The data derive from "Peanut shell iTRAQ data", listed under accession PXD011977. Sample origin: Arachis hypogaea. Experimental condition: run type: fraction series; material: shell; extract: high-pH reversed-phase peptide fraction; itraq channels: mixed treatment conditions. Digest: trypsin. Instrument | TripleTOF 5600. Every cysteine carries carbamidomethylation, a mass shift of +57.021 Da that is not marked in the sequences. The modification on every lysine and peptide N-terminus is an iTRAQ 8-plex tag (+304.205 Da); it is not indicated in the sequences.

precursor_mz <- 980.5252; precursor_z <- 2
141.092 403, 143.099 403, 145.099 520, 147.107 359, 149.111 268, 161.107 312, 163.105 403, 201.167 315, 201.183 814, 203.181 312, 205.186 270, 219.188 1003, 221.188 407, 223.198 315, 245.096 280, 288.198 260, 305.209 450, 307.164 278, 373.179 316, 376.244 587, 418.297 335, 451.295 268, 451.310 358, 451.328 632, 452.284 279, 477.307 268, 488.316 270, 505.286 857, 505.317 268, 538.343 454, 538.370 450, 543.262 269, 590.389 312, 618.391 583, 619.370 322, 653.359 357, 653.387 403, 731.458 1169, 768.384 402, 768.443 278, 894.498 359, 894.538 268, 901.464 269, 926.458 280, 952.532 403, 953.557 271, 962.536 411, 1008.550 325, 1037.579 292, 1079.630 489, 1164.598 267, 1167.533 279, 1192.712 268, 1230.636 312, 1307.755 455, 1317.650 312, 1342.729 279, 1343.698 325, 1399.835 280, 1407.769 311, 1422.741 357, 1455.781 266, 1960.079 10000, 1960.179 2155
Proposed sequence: AEILYNAIDDSK
Probability: 99%
Chemical formula: C73[13C]14H142N20[15N]2O28 | Error: -21.2 ppm | Share of listed intensity explained: 48% | Bond coverage: 10 of 11 | From protein: Phosphoserine aminotransferase (Ahy_Scaffold1g107191, A0A444WUY4) | Neutral mass: 1959.036 Da
Peak annotations: 1960.079 is precursor | 731.458 is b4 | 505.286 is b2 | 376.244 is b1 | 538.343 is y2 | 305.209 is whole tag | 653.387 is y3 | 952.532 is y6 | 768.384 is y4 | 451.310 is y1 | 1422.741 is b10 | 1008.550 is b6 | 590.389 is a3 | 1342.729 is y9 | 477.307 is a2 | 894.538 is b5 | 1455.781 is y10